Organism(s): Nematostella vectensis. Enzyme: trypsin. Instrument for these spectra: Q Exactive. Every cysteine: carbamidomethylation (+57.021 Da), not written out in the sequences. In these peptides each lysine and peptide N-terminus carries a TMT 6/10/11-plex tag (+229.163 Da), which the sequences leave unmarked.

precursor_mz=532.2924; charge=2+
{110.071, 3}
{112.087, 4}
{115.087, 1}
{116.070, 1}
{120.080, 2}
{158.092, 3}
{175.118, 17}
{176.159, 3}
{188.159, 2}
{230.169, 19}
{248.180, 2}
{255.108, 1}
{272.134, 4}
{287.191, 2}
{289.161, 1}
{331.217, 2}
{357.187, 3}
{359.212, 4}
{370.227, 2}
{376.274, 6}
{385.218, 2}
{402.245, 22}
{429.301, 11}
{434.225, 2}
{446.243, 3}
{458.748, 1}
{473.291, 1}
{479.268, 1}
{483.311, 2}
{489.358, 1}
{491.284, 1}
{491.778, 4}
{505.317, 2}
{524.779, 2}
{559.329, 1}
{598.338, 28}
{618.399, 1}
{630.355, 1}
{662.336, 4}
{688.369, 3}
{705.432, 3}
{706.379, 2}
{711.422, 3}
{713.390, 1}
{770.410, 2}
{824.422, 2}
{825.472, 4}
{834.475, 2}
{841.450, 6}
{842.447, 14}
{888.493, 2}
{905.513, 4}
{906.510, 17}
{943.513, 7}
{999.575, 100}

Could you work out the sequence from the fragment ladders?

The precursor m/z of 532.2924 at charge 2+ translates to a neutral mass of 1062.570 Da.

Stepping through the y ions from the C-terminus, beginning from water plus a proton (19.018):
y1 175.118: +156.100 = R
y2 289.161: +114.043 = N
y3 402.245: +113.084 = L/I
y5 630.355: +228.110 = tentatively D + L/I, or E + V, or M + P, order unknown
What remains between the final y ion and the whole peptide (MH+)? 433.22 = tentatively G + M(+15.99), after taking off the terminal +229.16, order unknown

b fragments, read from the N-terminus, starting with one proton (1.007):
b1 287.191: +286.184 = G with the terminal +229.16
b2 434.225: +147.034 = M(+15.99)
b4 662.336: +228.111 = tentatively D + L/I, or E + V, or M + P, order unknown
Difference between MH+ less water and the last b ion: 383.23 = an unresolved gap

What the steps support is GM(ox)[228.111 Da]LNR; they leave the rest open. Any L could be I.

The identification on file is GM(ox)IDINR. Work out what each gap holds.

The gap of 228.111 is ID, calculated 228.111.
The whole peptide comes to 1062.569 Da, against 1062.570 measured.

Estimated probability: 98%
Peak assignments: 175.12 -> y1 +R; 289.16 -> y2 +N; 402.25 -> y3 +I; 630.36 -> y5 +ID; 287.19 -> b1 +G; 434.23 -> b2 +M(ox); 662.34 -> b4 +ID; 158.09 -> y1-NH3; 272.13 -> y2-NH3; 385.22 -> y3-NH3; 713.39 -> y6-CH4SO; 370.23 -> b2-CH4SO; 483.31 -> b3-CH4SO; 598.34 -> b4-CH4SO; 711.42 -> b5-CH4SO; 112.09 -> immonium R-NH3; 230.17 -> whole tag